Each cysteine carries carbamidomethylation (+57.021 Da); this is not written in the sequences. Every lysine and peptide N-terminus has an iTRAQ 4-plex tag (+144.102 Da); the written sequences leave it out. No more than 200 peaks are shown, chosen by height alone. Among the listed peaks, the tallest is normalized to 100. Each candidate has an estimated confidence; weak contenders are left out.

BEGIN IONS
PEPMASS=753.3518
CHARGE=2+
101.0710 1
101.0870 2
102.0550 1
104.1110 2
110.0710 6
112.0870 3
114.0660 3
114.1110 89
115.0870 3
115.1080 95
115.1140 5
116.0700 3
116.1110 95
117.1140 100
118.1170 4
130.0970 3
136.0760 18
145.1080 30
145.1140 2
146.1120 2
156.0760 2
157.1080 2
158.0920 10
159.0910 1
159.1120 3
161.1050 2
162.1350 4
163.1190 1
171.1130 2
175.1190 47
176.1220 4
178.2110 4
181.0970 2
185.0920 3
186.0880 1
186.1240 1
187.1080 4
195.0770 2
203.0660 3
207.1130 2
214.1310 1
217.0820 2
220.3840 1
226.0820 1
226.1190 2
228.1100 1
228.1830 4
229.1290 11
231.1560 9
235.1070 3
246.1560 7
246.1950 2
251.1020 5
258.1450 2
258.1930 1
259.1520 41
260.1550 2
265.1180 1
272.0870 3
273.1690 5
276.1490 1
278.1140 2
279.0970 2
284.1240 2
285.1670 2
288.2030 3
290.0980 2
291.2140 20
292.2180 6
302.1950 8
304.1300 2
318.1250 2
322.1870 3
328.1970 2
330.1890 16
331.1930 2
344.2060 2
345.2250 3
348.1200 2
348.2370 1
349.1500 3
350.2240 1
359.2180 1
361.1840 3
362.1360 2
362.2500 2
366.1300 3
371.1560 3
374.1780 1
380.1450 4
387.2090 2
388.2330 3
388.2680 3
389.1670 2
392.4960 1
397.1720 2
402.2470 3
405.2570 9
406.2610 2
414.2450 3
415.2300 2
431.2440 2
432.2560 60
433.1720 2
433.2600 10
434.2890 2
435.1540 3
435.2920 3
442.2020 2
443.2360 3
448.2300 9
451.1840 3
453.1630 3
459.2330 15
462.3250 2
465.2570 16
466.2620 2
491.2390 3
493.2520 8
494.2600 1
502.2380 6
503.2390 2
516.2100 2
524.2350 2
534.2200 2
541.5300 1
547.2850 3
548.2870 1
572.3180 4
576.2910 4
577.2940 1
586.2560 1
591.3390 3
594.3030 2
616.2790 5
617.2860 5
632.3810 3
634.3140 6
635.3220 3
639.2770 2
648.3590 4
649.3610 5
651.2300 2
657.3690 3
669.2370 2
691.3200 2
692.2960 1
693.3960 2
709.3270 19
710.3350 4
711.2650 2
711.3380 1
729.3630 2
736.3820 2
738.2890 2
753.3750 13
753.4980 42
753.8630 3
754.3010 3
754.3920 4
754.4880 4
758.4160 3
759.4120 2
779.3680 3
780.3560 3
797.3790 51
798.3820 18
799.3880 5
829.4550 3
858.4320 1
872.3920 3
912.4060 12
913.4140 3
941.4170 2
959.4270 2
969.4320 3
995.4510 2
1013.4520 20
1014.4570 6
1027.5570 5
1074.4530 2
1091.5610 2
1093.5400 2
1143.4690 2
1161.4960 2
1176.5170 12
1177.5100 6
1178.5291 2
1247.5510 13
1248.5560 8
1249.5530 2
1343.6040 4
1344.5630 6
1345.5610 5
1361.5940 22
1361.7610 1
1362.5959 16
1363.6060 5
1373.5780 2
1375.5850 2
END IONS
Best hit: NAYTDYSDSVAR
How sure: very strong
Not ruled out: nothing close
Theoretical neutral mass: 1504.6916 Da
Precursor mass error: -1.7 ppm
Bond coverage: 11 of 11
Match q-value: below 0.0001
Organism: Mus musculus
Order not fixed by the main ion series: none
Matched peaks:
- tag reporter, 117.1140
- tag reporter, 115.1080
- tag reporter, 116.1110
- tag reporter, 114.1110
- y4, 432.2560
- y7, 797.3790
- y1, 175.1190
- b1, 259.1520
- whole tag, 145.1080
- y9, 1013.4520
- b5, 709.3270
- y7 isotope, 798.3820
- imm Y, 136.0760
- b2, 330.1890
- a3, 465.2570
- y11, 1247.5510
- y8, 912.4060
- y10, 1176.5170
- y2-NH3, 229.1290
- y1-NH3, 158.0920
- y4 isotope, 433.2600
- a1, 231.1560
- y11 isotope, 1248.5560
- b3, 493.2520
- a2, 302.1950
- y2, 246.1560
- y6, 634.3140
- y9 isotope, 1014.4570
- y10 isotope, 1177.5100
- tag reporter, 115.1140
- y7 2nd isotope, 799.3880
- int YS, 251.1020
- y1 isotope, 176.1220
- tag reporter isotope, 118.1170
- int YTD, 380.1450
- int SV, 187.1080
- b4-H2O, 576.2910
- b5 isotope, 710.3350
- y8 isotope, 913.4140
- y4-H2O, 414.2450
- y5, 547.2850
- y7-H2O, 779.3680
- int SDS-H2O, 272.0870
- y3, 345.2250
- b6, 872.3920
- imm R-NH3, 112.0870
- int SD, 203.0660
- int YSDS, 453.1630
- y7-NH3, 780.3560
- int SV-CO, 159.1120
- int DYS, 366.1300
- int AY, 235.1070
- int AYTD, 451.1840
- y6 isotope, 635.3220
- int SDS, 290.0980
- y4-NH3, 415.2300
- int DY, 279.0970
- b8, 1074.4530
- b5-H2O, 691.3200
- b4, 594.3030
- b7, 959.4270
- y3-NH3, 328.1970
- b1 isotope, 260.1550
- a3 isotope, 466.2620
- y1-H2O, 157.1080
- int DYS-H2O, 348.1200
- int YTD-H2O, 362.1360
- int VA, 171.1130
- b2 isotope, 331.1930
- int AY-CO, 207.1130
- y11 2nd isotope, 1249.5530
- b9-H2O, 1143.4690
- int SVA, 258.1450
- int SDSV, 389.1670
- int TD, 217.0820
- y9-H2O, 995.4510
- whole tag isotope, 146.1120
- b7-H2O, 941.4170
- b5-NH3, 692.2960
- y5 isotope, 548.2870
- int YT, 265.1180
- b4-H2O isotope, 577.2940
- b3 isotope, 494.2600
- b5 2nd isotope, 711.3380

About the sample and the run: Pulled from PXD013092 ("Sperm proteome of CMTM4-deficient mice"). Sample: Mus musculus. Conditions of this sample: material: sperm; itraq mix: Cmtm4 knockout and wild type. The proteins underwent trypsin digestion. Analysis was carried out on Q Exactive.